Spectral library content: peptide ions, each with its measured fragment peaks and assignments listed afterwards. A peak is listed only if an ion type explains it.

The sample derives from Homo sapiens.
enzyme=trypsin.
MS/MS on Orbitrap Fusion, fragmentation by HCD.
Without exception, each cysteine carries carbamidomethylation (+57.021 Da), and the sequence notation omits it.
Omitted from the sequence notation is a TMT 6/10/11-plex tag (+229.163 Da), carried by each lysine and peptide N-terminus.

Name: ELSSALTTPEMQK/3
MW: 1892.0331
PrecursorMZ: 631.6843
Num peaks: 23
199.107 19 int TP
227.101 23 int PE
230.169 100 intact tag
359.212 10 b1
376.275 51 y1
431.239 11 y5++
444.302 10 a2
472.293 8 b2
487.305 7 y2-NH3
504.332 25 y2
559.327 9 b3
618.365 6 a4
628.355 15 b4-H2O
635.372 38 y3
646.357 35 b4
699.387 9 b5-H2O
717.396 67 b5
746.404 6 y4-H2O
764.417 18 y4
830.475 23 b6
861.471 40 y5
913.511 17 b7-H2O
931.533 7 b7
Reliability: almost certain

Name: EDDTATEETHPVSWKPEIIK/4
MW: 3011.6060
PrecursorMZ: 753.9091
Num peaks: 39
169.133 8 int PV-CO
197.128 5 int PV
211.119 4 int TH-CO
213.087 3 int TE-H2O
227.102 2 int PE
230.170 26 intact tag
231.097 4 int TE
235.120 3 int HP
239.113 6 int TH
284.160 2 int PVS
359.212 3 b1
360.140 2 int TEE
376.276 15 y1
474.240 6 b2
489.357 7 y2
589.265 13 b3
593.400 9 y6++
602.443 5 y3
631.374 6 int SWK
670.795 3 b10-H2O++
679.795 7 b10++
686.445 5 y7++
690.312 7 b4
729.955 17 y8++
731.480 2 y4
761.348 15 b5
779.493 9 y9++
828.018 68 y10++
828.525 100 y10++ M+1
844.391 5 b6-H2O
862.399 11 b6
973.434 2 b7-H2O
991.443 15 b7
1120.482 20 b8
1185.802 3 y6
1193.539 4 a9
1203.520 15 b9-H2O
1221.531 21 b9
1358.579 2 b10
Reliability: almost certain

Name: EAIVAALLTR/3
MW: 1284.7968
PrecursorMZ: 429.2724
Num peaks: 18
158.093 6 y1-NH3
175.118 23 y1
230.169 17 intact tag
256.166 12 int AAL
259.139 14 y2-NH3
276.167 17 y2
331.215 7 a1
359.212 26 b1
372.225 8 y3-NH3
389.248 41 y3
402.254 13 a2
502.334 36 y4
515.337 19 a3
543.331 100 b3
573.371 46 y5
642.404 52 b4
644.410 39 y6
713.436 13 b5
Reliability: almost certain

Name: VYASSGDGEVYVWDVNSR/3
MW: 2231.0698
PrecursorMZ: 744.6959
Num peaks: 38
136.075 100 Y immonium
158.093 12 y1-NH3
159.091 24 W immonium
173.055 6 int GD
175.119 63 y1
187.070 23 int GE
230.077 6 int GDG
230.170 54 intact tag
235.144 30 int VY-CO
245.125 6 y2-NH3
260.087 6 int SGD
262.150 6 y2
263.138 14 int VY
301.243 13 a1
302.111 10 int WD
329.237 25 b1
359.164 8 y3-NH3
376.194 10 y3
401.181 9 int VWD
475.262 53 y4
492.302 25 b2
563.338 33 b3
590.288 35 y5
632.360 8 b4-H2O
650.370 26 b4
709.409 6 a5
737.401 14 b5
776.368 76 y6
794.426 11 b6
875.435 37 y7
909.449 38 b7
966.471 32 b8
1038.500 45 y8
1067.518 20 a9
1077.510 6 b9-H2O
1095.515 75 b9
1137.573 8 y9
1194.577 17 b10
Reliability: almost certain

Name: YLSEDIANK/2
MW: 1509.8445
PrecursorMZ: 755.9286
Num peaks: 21
230.169 100 intact tag
365.238 16 a1
376.277 16 y1
393.233 34 b1
478.320 9 a2
490.318 16 y2
506.318 19 b2
561.355 21 y3
593.350 8 b3
674.439 25 y4
722.390 5 b4
746.920 6 p-H2O++
789.474 11 y5
837.418 53 b5
918.503 5 y6
922.503 3 a6
950.496 14 b6
1005.529 16 y7
1021.542 9 b7
1101.593 3 y8-NH3
1118.624 14 y8
Reliability: almost certain

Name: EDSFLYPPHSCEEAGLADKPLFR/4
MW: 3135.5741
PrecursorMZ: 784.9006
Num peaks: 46
120.080 19 F immonium
136.075 95 Y immonium
175.119 23 y1
195.112 4 int PP
207.124 9 int PH-CO
225.098 8 int HS
230.170 24 intact tag
235.119 29 int PH
248.069 3 int SC
304.176 4 y2-H2O
332.171 4 int PPH
359.211 5 b1
445.294 39 y5++
474.238 14 b2
532.322 12 y4
561.270 22 b3
623.382 4 y9++
653.669 13 y15+++
658.904 6 y10++
680.346 21 a4
686.022 7 y16+++
690.324 6 b4-H2O
708.340 78 b4
718.371 15 y17+++
723.420 6 y11++
787.942 4 y12++
793.429 18 a5
821.423 100 b5
867.956 12 y13++
872.556 3 y5-NH3
889.584 26 y5
902.462 6 y14-H2O++
911.472 31 y14++
956.492 16 a6
971.495 5 y15-NH3++
980.002 17 y15++
984.486 52 b6
1004.612 4 y6
1028.528 17 y16++
1075.648 6 y7
1077.057 9 y17++
1245.756 8 y9
1316.783 7 y10
1445.832 4 y11
1734.912 3 y13
1821.938 7 y14
Reliability: almost certain